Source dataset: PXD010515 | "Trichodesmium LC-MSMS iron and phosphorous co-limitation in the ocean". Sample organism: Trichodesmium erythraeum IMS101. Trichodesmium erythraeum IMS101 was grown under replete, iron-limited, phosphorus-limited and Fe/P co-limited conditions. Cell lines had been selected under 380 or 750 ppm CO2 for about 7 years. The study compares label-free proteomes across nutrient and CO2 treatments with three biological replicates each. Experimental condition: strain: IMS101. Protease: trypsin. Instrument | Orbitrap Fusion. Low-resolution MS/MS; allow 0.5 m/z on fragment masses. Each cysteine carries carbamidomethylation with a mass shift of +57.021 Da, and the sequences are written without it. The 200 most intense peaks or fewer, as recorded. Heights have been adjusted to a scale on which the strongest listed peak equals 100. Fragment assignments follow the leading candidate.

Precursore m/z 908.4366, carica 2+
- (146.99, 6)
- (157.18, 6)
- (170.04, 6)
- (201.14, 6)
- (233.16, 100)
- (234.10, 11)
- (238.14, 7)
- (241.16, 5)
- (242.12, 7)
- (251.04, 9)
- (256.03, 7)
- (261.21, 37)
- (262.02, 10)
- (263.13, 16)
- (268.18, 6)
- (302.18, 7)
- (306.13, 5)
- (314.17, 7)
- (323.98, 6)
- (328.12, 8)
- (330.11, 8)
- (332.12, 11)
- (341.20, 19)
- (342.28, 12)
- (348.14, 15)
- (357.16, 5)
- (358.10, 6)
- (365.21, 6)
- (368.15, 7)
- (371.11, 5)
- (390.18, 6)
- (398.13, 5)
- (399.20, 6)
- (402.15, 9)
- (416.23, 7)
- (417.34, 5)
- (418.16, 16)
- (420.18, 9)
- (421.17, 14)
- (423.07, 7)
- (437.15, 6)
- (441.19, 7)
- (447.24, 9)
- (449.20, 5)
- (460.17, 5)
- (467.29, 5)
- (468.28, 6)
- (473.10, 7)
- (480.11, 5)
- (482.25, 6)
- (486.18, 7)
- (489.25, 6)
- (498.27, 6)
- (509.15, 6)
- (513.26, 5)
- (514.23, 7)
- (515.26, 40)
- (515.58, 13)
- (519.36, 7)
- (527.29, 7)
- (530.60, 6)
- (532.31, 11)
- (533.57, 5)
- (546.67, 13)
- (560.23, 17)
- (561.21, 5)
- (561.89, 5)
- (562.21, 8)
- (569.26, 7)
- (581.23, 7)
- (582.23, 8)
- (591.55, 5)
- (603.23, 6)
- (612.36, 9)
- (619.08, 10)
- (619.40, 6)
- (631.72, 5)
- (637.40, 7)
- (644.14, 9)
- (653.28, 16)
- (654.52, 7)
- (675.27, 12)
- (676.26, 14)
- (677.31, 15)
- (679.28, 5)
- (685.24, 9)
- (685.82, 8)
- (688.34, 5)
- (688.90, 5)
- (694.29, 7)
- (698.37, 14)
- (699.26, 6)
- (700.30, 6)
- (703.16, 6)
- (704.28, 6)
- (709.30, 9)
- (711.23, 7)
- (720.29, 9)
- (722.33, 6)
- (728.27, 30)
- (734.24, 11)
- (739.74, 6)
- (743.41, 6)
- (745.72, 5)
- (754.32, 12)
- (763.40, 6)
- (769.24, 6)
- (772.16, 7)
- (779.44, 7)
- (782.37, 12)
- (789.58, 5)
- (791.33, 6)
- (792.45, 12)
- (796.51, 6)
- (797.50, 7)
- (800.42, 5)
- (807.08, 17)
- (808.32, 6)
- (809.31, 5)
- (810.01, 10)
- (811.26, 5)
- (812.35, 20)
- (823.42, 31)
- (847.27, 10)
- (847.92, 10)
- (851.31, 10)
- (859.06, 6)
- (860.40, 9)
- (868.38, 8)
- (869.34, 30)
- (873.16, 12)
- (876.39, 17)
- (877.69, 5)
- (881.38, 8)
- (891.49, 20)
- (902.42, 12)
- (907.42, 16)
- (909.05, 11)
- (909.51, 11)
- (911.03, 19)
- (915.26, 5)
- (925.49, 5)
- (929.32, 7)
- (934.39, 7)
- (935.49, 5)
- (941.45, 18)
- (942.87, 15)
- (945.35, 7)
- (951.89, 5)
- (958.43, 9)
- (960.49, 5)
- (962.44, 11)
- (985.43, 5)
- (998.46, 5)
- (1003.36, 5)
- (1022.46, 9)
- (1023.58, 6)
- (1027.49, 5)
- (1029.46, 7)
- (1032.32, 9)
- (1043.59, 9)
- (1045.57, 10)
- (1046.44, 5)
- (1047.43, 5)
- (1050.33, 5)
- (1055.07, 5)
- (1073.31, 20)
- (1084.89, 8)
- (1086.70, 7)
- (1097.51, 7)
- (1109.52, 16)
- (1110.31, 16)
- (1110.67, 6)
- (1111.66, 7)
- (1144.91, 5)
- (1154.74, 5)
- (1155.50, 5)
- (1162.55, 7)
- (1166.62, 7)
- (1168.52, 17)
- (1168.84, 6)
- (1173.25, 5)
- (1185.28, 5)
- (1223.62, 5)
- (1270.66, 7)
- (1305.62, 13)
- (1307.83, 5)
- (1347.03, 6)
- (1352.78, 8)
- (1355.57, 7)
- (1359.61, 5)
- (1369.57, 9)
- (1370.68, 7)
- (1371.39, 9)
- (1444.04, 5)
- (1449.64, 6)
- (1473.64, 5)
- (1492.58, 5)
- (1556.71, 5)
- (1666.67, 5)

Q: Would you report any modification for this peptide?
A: The answer is yes: oxidation on M9.

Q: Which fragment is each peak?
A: 146.99 y1+ +K; 418.16 y4+ +SAI; 515.26 y5+ +P; 675.27 y6+ +C; 1022.46 y9+ +SM[+15.9949]I; 1109.52 y10+ +S; 1369.57 y12+ +PY; 685.24 y12++; 261.21 b2+ +FL; 332.12 b3+ +A; 447.24 b4+ +D; 881.38 b8+; 1556.71 b14+; 498.27 y5-NH3+; 233.16 a2+; 679.28 a6+; 1023.58 y9+ 13C

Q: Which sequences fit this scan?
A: FLADPYSSM[+15.9949]ICPSAIK
Probability: 0.99

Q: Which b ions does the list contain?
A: b2, b3, b4, b8 and b14.